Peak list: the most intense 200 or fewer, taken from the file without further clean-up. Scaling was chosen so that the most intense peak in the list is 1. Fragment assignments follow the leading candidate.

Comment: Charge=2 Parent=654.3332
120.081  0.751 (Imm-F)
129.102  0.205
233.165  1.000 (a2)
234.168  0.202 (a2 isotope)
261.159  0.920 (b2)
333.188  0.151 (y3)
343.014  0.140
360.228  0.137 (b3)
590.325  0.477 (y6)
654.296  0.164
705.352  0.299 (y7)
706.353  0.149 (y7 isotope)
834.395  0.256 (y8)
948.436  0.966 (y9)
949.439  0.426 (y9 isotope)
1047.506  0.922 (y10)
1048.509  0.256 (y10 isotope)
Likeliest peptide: FLVNEDGSLGTR [0.99]
PTMs: none
Chemical formula: C56H90N16O20
Calculated mass: 1306.6517 Da
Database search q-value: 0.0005
Neutral mass: 1306.652 Da
Order taken from the database: F1-L2, G7-L9, G10-R12

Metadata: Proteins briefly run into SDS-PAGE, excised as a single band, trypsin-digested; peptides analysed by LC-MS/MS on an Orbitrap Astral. Recorded for this sample: material: biological traces on historical clothing; extract: SDS-PAGE single band, trypsin digest. Cleaved with trypsin. The instrument used was Orbitrap Astral.